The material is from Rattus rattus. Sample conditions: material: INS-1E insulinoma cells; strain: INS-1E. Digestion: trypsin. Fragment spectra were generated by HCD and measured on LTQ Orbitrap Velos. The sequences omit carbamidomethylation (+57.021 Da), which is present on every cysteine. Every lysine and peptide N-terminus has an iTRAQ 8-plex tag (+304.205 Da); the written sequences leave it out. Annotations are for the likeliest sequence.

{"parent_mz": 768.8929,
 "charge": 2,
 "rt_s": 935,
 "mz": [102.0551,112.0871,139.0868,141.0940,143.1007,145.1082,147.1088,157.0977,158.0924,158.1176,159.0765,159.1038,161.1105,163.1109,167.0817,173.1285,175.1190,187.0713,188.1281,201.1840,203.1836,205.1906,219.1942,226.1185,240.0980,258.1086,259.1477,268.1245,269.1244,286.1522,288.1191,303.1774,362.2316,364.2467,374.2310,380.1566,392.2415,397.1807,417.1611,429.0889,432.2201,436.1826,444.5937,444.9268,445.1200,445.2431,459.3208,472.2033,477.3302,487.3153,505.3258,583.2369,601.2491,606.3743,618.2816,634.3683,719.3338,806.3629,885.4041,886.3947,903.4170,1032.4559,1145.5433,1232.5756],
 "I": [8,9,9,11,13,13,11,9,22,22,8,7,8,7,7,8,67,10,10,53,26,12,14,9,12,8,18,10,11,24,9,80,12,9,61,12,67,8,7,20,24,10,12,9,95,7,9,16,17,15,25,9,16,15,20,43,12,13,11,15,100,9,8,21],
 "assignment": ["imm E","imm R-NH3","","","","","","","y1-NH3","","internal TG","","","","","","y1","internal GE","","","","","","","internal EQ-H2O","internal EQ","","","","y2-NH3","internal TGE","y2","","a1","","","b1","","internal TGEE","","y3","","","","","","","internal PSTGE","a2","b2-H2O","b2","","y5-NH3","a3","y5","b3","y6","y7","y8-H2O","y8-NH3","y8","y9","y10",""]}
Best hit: SLEPSTGEEQR
Assignment confidence: high
Runners-up: nothing close
Modifications: only the fixed ones
Chemical formula: C56[13C]7H105N18[15N]O25
Calculated mass: 1535.7734 Da
Explained intensity: 55%
Bond coverage: 9 of 10
From protein: tRNA methyltransferase 10 homolog C (Trmt10c, Q5U2R4)
Position in protein: 160-170